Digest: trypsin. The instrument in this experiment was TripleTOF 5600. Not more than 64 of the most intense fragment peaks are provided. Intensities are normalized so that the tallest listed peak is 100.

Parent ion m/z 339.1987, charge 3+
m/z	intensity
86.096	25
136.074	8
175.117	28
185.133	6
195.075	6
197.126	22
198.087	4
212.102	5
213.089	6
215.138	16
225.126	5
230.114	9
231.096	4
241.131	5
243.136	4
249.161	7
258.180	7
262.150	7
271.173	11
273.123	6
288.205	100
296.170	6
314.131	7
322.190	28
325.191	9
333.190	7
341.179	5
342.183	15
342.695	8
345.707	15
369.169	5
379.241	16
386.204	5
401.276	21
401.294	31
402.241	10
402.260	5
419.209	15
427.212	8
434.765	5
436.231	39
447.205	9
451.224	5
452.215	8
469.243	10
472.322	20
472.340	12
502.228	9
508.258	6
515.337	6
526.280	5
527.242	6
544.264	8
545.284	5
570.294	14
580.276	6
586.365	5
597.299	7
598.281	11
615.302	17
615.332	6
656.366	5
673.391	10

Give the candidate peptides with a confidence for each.
ITQSNAILR (very likely)

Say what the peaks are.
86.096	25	imm. L/I
136.074	8	unknown
175.117	28	y1
185.133	6	unknown
195.075	6	unknown
197.126	22	b2-18
198.087	4	unknown
212.102	5	int(TQ-18)
213.089	6	unknown
215.138	16	b2
225.126	5	unknown
230.114	9	int(TQ)
231.096	4	unknown
241.131	5	unknown
243.136	4	unknown
249.161	7	unknown
258.180	7	unknown
262.150	7	unknown
271.173	11	y2-17
273.123	6	unknown
288.205	100	y2
296.170	6	unknown
314.131	7	unknown
322.190	28	unknown
325.191	9	b3-18
333.190	7	precursor-18^3
341.179	5	unknown
342.183	15	unknown
342.695	8	unknown
345.707	15	unknown
369.169	5	unknown
379.241	16	unknown
386.204	5	int(SNAI)
401.276	21	unknown
401.294	31	y3
402.241	10	unknown
402.260	5	unknown
419.209	15	unknown
427.212	8	unknown
434.765	5	unknown
436.231	39	unknown
447.205	9	unknown
451.224	5	unknown
452.215	8	unknown
469.243	10	unknown
472.322	20	y4
472.340	12	unknown
502.228	9	unknown
508.258	6	unknown
515.337	6	unknown
526.280	5	unknown
527.242	6	b5-17
544.264	8	b5
545.284	5	unknown
570.294	14	unknown
580.276	6	unknown
586.365	5	y5
597.299	7	b6-18
598.281	11	b6-17
615.302	17	b6
615.332	6	unknown
656.366	5	y6-17
673.391	10	y6

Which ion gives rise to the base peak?
m/z 288.205: y2, the last 2 residues (LR), charge 1+.

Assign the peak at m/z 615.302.
It is b6 at m/z 615.302: the first 6 residues (ITQSNA), charge 1+.